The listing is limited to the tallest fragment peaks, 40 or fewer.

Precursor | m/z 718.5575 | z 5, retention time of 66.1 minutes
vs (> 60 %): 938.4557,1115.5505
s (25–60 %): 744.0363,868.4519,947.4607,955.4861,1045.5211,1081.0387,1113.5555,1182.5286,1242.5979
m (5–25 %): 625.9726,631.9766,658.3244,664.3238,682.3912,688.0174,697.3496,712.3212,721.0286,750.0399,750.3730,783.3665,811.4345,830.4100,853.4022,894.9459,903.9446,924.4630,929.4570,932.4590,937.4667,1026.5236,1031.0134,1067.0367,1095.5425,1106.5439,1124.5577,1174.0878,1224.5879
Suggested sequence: GLSDHRTYHDLRHAFSPVASVESASGETLHSPK
Confidence: 90%
PTMs: none
Elemental formula: C155H238N48O51
Calculated monoisotopic mass: 3587.7506 Da
Matched intensity: 81%
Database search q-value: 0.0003
Protein's organism: Mus musculus
Neutral mass: 3587.751 Da
Annotated peaks:
  682.3912 y6
  811.4345 y7
  868.4519 y8
  955.4861 y9
  1026.5236 y10
  1113.5555 y11
  1242.5979 y12
  750.3730 y15 2+
  1182.5286 b10
  830.4100 b14 2+
  903.9446 b15 2+
  947.4607 b16 2+
  631.9766 b16 3+
  664.3238 b17 3+
  1045.5211 b18 2+
  697.3496 b18 3+
  1081.0387 b19 2+
  721.0286 b19 3+
  1124.5577 b20 2+
  750.0399 b20 3+
  1174.0878 b21 2+
  937.4667 y9-H2O
  938.4557 y9-NH3
  1095.5425 y11-H2O
  1224.5879 y12-H2O
  894.9459 b15-H2O 2+
  1115.5505 b20-H2O 2+

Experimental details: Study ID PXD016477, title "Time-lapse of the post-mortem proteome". The sample material stems from Mus musculus. Sample details: strain: CBB6F1; material: mandible (dentary); genotype: wild type; treatment: post-mortem at 21 °C; time: 24 h post-mortem. Proteolysis: trypsin. The mass spectrometer was Q Exactive.